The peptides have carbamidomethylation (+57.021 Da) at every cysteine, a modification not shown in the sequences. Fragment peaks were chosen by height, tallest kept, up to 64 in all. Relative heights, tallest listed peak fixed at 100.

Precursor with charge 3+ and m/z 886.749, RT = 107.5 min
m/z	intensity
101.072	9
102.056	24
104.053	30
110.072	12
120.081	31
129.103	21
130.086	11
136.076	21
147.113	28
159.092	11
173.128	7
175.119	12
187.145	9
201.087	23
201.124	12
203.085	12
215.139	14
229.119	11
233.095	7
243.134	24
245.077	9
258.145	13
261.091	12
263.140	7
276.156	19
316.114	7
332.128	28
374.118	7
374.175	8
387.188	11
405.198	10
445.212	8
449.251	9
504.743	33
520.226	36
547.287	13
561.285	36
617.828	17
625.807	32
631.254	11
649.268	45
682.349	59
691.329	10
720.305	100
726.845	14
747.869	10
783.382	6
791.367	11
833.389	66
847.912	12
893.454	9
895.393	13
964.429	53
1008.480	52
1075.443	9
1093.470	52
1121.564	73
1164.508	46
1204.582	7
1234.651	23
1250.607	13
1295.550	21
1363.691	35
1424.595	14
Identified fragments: {"102.056": "immonium E", "104.053": "immonium M", "110.072": "immonium H", "120.081": "immonium F", "129.103": "y1-18", "130.086": "y1-17", "147.113": "y1", "201.087": "int EA", "201.124": "int DL-28", "203.085": "int MA", "215.139": "int LE-28", "229.119": "int DL", "233.095": "int EM-28", "243.134": "int LE", "245.077": "int ED", "258.145": "y2-18", "261.091": "int EM", "276.156": "y2", "316.114": "int EAD", "332.128": "int EMA", "374.118": "int EDE", "374.175": "int LEM", "387.188": "y3-18", "405.198": "y3", "445.212": "int PFEA", "449.251": "b4", "504.743": "b9(2+)", "520.226": "y4", "561.285": "b10(2+)", "617.828": "b11(2+)", "631.254": "y5-18", "649.268": "y5", "682.349": "b12(2+)", "720.305": "y6", "747.869": "b13(2+)", "783.382": "b14(2+)", "833.389": "y7", "847.912": "b15(2+)", "893.454": "b8", "964.429": "y8", "1008.480": "b9", "1093.470": "y9", "1121.564": "b10", "1164.508": "y10", "1234.651": "b11", "1295.550": "y11", "1363.691": "b12", "1424.595": "y12"}
Peptide candidates:
- LPTHPFEADLLEMAEMIAEDEEK | confident
Mods: none
Chemical formula: C116H180N26O41S2
From protein: Zinc finger MYM-type protein 4 (ZMYM4, Q5VZL5)
Residues: 1038-1060
Neutral mass: 2657.225 Da
Residues whose order the peaks leave open: L1-H4, P5-A8

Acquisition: Sample origin: Homo sapiens. The sample: material: bladder tissue; method: LC-MS/MS, Q Exactive HF. enzyme=trypsin. Fragmentation technique: HCD.